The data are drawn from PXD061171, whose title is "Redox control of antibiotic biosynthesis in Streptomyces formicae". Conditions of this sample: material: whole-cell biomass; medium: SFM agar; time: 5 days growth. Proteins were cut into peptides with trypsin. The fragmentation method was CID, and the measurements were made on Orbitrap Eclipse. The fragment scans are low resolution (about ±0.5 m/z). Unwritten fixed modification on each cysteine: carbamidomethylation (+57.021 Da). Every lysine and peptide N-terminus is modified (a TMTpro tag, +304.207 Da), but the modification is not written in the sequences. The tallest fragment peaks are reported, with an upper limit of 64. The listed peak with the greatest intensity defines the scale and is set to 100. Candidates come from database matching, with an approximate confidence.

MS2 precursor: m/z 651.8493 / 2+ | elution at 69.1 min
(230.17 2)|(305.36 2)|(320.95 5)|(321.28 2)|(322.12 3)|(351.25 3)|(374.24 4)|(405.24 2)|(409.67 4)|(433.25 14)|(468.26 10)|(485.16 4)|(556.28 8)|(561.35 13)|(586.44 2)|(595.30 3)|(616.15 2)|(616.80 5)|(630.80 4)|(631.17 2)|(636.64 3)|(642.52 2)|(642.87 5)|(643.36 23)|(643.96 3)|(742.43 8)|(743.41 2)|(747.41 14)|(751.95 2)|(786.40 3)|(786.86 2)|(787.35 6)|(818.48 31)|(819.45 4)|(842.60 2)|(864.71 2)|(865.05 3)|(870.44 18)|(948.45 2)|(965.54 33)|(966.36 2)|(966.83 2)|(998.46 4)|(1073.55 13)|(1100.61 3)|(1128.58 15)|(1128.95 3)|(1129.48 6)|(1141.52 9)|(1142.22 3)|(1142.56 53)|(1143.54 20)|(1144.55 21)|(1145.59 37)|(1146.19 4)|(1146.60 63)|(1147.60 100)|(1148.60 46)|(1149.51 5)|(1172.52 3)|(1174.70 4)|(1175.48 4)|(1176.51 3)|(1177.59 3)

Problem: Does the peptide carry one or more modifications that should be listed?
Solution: The answer is no.

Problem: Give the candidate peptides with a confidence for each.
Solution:
1) QQWAFYR (firm, 99%)

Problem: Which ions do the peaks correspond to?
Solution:
405.24	a1
433.25	b1
468.26	y3-NH3
485.16	y3
556.28	y4
561.35	b2
642.87	prec-H2O²⁺
742.43	y5
743.41	y5 13C
747.41	b3
818.48	b4
819.45	b4 13C
870.44	y6
948.45	b5-NH3
965.54	b5
966.36	b5 13C
1100.61	a6
1128.58	b6

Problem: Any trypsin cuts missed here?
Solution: Zero.

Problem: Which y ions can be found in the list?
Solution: y3, y4, y5 and y6.